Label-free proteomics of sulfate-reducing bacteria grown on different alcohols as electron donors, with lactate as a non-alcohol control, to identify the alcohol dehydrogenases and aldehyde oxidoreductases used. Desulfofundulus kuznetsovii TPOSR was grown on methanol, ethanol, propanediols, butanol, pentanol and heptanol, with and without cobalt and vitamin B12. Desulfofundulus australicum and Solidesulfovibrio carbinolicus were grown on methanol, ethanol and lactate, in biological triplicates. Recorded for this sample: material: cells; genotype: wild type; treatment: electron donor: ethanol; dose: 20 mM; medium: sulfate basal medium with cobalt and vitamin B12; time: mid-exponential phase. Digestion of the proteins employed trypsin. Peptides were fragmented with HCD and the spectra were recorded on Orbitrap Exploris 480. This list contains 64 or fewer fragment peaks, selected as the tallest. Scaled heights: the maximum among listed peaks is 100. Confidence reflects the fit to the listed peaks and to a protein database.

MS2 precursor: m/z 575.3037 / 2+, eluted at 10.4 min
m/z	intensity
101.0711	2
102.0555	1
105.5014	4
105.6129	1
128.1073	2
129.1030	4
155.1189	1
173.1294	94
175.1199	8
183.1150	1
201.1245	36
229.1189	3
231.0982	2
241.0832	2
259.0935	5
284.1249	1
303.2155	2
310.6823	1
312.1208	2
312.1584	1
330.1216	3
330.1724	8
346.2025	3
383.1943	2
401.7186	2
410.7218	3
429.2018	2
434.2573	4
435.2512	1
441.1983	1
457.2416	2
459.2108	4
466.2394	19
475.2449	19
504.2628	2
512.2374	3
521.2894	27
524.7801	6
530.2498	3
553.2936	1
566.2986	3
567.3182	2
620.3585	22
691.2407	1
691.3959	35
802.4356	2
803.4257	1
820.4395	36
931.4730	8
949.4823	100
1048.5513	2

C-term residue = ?
R (arginine).

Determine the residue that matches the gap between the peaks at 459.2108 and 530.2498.
Here the gap is 71.0390, a match for alanine (A) with its residue mass of 71.0371.

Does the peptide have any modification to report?
None.

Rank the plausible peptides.
TVEEAVSMKR 0.99

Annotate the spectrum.
102.0555: immonium E; 173.1294: a2; 175.1199: y1; 183.1150: b2-H2O; 201.1245: b2; 229.1189: internal-VE; 231.0982: internal-EE-CO; 241.0832: internal-EE-H2O; 259.0935: internal-EE; 303.2155: y2; 310.6823: y5^2+; 312.1584: b3-H2O; 346.2025: y6^2+; 401.7186: y7-H2O^2+; 410.7218: y7^2+; 429.2018: internal-VEEA; 434.2573: y3; 441.1983: b4-H2O; 459.2108: b4; 466.2394: y8-H2O^2+; 475.2449: y8^2+; 504.2628: y4-NH3; 512.2374: b5-H2O; 521.2894: y4; 524.7801: y9^2+; 530.2498: b5; 566.2986: p-H2O^2+; 620.3585: y5; 691.3959: y6; 802.4356: y7-H2O; 820.4395: y7; 931.4730: y8-H2O; 949.4823: y8; 1048.5513: y9

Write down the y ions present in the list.
y1, y2, y3, y4, y5, y6, y7, y8 and y9.

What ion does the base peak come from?
The peak at m/z 949.4823 is assigned to y8, which represents the last 8 residues (EEAVSMKR), charge 1+.

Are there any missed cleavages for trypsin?
Number missed: 1, directly after K9.